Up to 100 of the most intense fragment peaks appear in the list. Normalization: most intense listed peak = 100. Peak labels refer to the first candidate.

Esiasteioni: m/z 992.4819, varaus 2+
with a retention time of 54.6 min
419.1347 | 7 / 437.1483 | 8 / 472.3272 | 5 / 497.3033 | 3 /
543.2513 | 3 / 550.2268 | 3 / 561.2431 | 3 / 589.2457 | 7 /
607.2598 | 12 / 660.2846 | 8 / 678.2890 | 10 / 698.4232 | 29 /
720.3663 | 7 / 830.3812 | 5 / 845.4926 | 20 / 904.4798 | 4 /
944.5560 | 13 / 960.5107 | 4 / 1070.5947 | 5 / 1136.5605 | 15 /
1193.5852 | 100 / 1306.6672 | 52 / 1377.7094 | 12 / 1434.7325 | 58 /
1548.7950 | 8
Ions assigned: 678.2890 is y6, 1193.5852 is b9, 1306.6672 is b10, 660.2846 is y6-H2O
Suggested sequence: VYEENRRVM[+15.9949]LEEADSK
Estimated probability: 60%
Could also be: nothing close
Precursor neutral mass: 1982.949 Da

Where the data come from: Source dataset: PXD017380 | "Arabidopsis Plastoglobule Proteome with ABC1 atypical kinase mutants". The sample is from Arabidopsis thaliana. The sample: strain: Col-0; time: 2.5 weeks growth; medium: soil, 16 hour photoperiod. Proteins were digested with trypsin. The peptides were measured on Q Exactive.